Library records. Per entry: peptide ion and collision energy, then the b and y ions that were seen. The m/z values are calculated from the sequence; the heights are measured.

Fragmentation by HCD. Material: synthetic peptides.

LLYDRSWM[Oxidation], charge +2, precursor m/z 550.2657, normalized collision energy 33
166.053 100 y1
227.175 150 b2
352.133 20 y2
437.182 20 y6²⁺
595.266 60 y4
661.367 20 b5
710.293 200 y5
748.399 20 b6
873.356 999 y6
934.478 30 b7
986.440 210 y7

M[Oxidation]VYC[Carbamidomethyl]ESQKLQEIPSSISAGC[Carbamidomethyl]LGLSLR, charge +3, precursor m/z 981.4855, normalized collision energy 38
175.119 370 y1
247.111 410 b2
288.203 80 y2
375.235 120 y3
410.174 440 b3
488.319 60 y4
521.720 30 b8²⁺
545.341 230 y5
570.205 30 b4
578.262 30 b9²⁺
642.292 30 b10²⁺
658.425 130 y6
699.248 80 b5
706.813 30 b11²⁺
786.280 60 b6
818.455 90 y7
875.477 470 y8
914.338 40 b7
946.514 340 y9
1033.546 769 y10
1146.630 160 y11
1155.517 90 b9
1233.662 150 y12
1320.694 220 y13
1412.618 50 b11
1417.747 999 y14
1530.831 60 y15
1659.873 40 y16

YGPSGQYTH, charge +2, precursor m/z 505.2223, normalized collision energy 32
156.077 490 y1
221.092 180 b2
257.124 270 y2
395.180 999 y7²⁺
420.188 240 y3
423.691 210 y8²⁺
548.246 80 y4
605.268 589 y5
692.300 869 y6
789.353 380 y7
846.374 440 y8